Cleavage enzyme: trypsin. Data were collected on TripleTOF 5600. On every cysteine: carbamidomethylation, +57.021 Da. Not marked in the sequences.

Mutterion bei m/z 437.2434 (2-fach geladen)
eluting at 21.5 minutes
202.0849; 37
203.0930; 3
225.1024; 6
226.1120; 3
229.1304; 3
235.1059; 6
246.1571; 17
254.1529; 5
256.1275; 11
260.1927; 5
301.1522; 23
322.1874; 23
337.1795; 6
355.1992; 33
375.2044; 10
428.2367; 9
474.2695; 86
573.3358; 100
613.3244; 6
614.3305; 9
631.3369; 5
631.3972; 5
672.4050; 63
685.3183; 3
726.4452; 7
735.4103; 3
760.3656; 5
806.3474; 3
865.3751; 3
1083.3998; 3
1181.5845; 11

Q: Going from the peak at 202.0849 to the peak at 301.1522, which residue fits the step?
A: A gap of 99.0673 fits valine (V), residue mass 99.0684.

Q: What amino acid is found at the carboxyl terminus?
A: R = arginine.

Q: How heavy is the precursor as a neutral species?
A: 872.472 Da = 2 × (m/z − 1.00728).

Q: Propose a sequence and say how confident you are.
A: SNVVVEAR 0.99

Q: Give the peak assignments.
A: b2 at 202.0849, y2-NH3 at 229.1304, y2 at 246.1571, b3 at 301.1522, y3 at 375.2044, prec-H2O++ at 428.2367, y4 at 474.2695, y5 at 573.3358, y6 at 672.4050

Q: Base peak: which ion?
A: Ion: y5. m/z: 573.3358. Corresponds to the last 5 residues (VVEAR), charge 1+.

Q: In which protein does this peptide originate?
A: Choline transporter-like protein 2 (LOC110485677, A0A8C7PUD9), residues 216 to 223.

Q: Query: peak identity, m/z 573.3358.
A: The ion at m/z 573.3358 is y5, corresponding to the last 5 residues (VVEAR), charge 1+.

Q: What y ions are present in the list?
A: y2, y3, y4, y5 and y6.